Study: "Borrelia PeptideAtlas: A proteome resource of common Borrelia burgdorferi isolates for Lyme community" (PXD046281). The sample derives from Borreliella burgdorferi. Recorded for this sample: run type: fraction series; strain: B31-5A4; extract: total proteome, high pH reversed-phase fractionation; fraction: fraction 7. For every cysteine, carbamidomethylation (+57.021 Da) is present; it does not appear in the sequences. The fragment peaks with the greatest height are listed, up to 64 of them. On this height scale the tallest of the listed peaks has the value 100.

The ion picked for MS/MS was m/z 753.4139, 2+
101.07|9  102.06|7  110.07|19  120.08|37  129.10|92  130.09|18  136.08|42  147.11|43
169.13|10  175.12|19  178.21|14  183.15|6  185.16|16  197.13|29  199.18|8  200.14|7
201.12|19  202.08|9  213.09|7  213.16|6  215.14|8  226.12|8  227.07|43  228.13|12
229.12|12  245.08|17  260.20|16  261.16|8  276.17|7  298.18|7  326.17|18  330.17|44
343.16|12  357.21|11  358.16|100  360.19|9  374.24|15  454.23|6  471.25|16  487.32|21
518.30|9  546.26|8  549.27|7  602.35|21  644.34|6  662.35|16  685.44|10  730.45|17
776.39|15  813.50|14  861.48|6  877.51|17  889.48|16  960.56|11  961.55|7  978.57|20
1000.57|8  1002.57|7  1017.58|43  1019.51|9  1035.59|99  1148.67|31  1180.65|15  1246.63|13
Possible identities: {"[Acetyl]-SDLIGTFKDLNIK": "99%"}
Monoisotopic mass: 1504.8137 Da
Precursor mass error: -0.3 ppm
Observed mass: 1504.813 Da
Interpreted peaks: 358.16 (b3), 1035.59 (y9), 129.10 (y1-18), 330.17 (a3), 227.07 (b2-18), 147.11 (y1), 1017.58 (y9-18), 120.08 (F immonium), 1148.67 (y10), 602.35 (y5), 487.32 (y4), 978.57 (y8), 201.12 (internal-DL-28), 130.09 (y1-17), 245.08 (b2), 730.45 (y6), 877.51 (y7), 260.20 (y2), 471.25 (b4), 374.24 (y3), 1246.63 (b11), 228.13 (internal-LN), 343.16 (internal-DLN), 229.12 (internal-DL), 357.21 (y3-17), 1019.51 (b9), 518.30 (y9^2), 200.14 (internal-LN-28), 102.06 (a1), 276.17 (internal-FK)